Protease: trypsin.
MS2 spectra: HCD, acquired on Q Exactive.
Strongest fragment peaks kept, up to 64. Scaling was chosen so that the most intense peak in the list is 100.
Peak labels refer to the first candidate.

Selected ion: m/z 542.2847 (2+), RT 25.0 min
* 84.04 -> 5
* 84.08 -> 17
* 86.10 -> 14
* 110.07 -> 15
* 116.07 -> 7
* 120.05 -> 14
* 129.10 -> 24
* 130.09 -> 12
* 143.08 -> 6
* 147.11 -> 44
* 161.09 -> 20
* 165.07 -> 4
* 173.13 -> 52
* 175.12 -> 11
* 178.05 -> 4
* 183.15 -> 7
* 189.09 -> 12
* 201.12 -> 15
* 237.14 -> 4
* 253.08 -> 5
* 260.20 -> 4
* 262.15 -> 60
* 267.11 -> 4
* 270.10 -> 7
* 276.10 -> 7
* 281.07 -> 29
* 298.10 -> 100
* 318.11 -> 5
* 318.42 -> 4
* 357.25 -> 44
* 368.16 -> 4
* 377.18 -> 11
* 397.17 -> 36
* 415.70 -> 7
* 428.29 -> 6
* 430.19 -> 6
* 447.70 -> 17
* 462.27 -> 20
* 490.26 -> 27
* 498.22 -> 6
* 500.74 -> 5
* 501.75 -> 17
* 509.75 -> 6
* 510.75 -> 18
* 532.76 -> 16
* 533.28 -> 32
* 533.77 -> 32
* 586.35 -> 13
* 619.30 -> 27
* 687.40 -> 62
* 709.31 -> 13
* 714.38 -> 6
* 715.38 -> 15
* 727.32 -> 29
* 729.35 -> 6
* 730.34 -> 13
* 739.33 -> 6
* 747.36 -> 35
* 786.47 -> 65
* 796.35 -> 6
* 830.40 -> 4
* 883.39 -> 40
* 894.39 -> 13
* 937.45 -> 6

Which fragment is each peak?
84.08 imm. K-NH3, 86.10 imm. L/I, 110.07 imm. H, 129.10 y1-H2O, 130.09 y1-NH3, 147.11 y1, 173.13 int(VT-CO), 201.12 int(VT), 260.20 y2, 270.10 a2, 298.10 b2, 357.25 y3, 397.17 b3, 428.29 y4, 462.27 y9 2+, 498.22 b4, 533.28 p-H2O 2+, 533.77 p-NH3 2+, 586.35 y6, 687.40 y7, 709.31 b7-H2O, 727.32 b7, 786.47 y8, 937.45 b9

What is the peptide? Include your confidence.
C(cam)HVTGTAPIK (confidence 99%)

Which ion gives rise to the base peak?
You are looking at b2 at m/z 298.10, which corresponds to the first 2 residues (CH), charge 1+.

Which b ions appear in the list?
b2, b3, b4, b7 and b9.

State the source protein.
Titin (Ttn, A2ASS6), residues 8121 to 8130.

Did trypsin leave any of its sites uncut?
Missed cleavages: none.